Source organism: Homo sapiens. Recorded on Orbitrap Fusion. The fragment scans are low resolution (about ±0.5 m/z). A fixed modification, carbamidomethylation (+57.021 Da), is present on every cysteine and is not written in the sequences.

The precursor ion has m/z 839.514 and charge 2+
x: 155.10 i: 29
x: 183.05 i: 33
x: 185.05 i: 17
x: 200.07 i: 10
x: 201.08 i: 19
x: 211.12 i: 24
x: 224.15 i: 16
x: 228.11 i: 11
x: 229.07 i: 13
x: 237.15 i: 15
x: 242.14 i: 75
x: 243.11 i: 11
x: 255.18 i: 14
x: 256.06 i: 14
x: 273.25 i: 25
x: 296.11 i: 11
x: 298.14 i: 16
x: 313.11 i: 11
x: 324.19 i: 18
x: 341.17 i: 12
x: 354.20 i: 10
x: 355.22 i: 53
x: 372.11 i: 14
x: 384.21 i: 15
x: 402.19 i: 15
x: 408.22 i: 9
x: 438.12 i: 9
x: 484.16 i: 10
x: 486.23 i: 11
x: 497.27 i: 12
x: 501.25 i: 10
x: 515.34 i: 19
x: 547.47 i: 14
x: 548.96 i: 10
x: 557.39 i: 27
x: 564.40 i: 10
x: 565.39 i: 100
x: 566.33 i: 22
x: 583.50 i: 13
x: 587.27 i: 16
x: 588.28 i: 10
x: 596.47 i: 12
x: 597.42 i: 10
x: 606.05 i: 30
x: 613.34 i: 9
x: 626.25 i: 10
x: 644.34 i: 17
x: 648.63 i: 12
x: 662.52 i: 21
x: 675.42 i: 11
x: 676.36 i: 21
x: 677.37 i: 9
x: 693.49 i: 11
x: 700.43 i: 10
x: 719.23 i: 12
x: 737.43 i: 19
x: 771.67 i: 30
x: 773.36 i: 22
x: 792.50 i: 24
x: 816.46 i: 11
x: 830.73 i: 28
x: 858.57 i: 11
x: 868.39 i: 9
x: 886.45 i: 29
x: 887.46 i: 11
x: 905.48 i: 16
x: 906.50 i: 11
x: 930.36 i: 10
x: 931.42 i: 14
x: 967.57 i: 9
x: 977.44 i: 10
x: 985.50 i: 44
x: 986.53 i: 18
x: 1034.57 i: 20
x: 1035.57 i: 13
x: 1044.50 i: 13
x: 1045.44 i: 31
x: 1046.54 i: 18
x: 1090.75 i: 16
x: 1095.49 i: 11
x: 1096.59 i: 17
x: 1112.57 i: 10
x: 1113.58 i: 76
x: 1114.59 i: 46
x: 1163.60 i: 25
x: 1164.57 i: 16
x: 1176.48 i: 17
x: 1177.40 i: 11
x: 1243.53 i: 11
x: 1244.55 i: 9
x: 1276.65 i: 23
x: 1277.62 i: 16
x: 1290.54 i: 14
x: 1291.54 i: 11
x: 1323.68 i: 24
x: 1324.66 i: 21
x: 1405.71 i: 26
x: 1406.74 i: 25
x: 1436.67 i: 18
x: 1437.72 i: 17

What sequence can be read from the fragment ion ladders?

With m/z 839.514 and charge 2+, the precursor has a neutral mass of 1677.013 Da.

Here is the y series, read from the C-terminus and starting from water plus a proton (19.018):
y ion 155.10: +136.08 = a stretch that the mass alone does not identify
y ion 242.14: +87.04 = S
y ion 355.22: +113.08 = L/I
y ion 565.39: +210.17 = maybe L/I + P; order not shown
y ion 693.49: +128.10 = K/Q
y ion 792.50: +99.01 = V
y ion 905.48: +112.98 = L/I
y ion 1034.57: +129.09 = E
y ion 1163.60: +129.03 = E
y ion 1276.65: +113.05 = L/I
y ion 1405.71: +129.06 = E
Spacing between the final y ion and MH+: 272.31 = a stretch that the mass alone does not identify

Series: b; read from: N-terminus; start: a proton (1.007):
b ion 273.25: +272.24 = a stretch that the mass alone does not identify
b ion 402.19: +128.94 = E
b ion 515.34: +113.15 = L/I
b ion 644.34: +129.00 = E
b ion 773.36: +129.02 = E
b ion 886.45: +113.09 = L/I
b ion 985.50: +99.05 = V
b ion 1113.58: +128.08 = K/Q
b ion 1323.68: +210.10 = maybe L/I + P; order not shown
How far from the last b ion to MH+ minus water? 336.33 = a stretch that the mass alone does not identify

Partial sequence: (272.24 Da)ELEELV(K/Q)(210.10 Da)LS(136.08 Da). Any L could be I.

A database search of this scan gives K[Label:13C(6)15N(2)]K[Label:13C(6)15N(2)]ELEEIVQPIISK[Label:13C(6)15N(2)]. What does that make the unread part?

272.24 Da is K[Label:13C(6)15N(2)]K[Label:13C(6)15N(2)], whose residues add up to 272.218.
210.10 Da is PI, whose residues add up to 210.137.
136.08 Da is K[Label:13C(6)15N(2)], whose residues add up to 136.109.
Whole peptide: calculated 1677.014 Da, measured 1677.013.

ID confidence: high
Matched peaks: y1 (155.10), y2 (242.14), b2-18 (255.18), b2-17 (256.06), b2 (273.25), y3 (355.22), b3-18 (384.21), b3 (402.19), b4-18 (497.27), b4 (515.34), y5 (565.39), y5 M+1 (566.33), b10^2 (606.05), b5-18 (626.25), b5 (644.34), y6-17 (676.36), y6-17 M+1 (677.37), y6 (693.49), y13^2 (771.67), b6 (773.36), y7 (792.50), p-18^2 (830.73), b7-18 (868.39), b7 (886.45), b7 M+1 (887.46), y8 (905.48), y8 M+1 (906.50), b8-18 (967.57), b8 (985.50), b8 M+1 (986.53), y9 (1034.57), y9 M+1 (1035.57), b9-18 (1095.49), b9-17 (1096.59), b9 (1113.58), b9 M+1 (1114.59), y10 (1163.60), y10 M+1 (1164.57), y11 (1276.65), y11 M+1 (1277.62), b11 (1323.68), b11 M+1 (1324.66), y12 (1405.71), y12 M+1 (1406.74)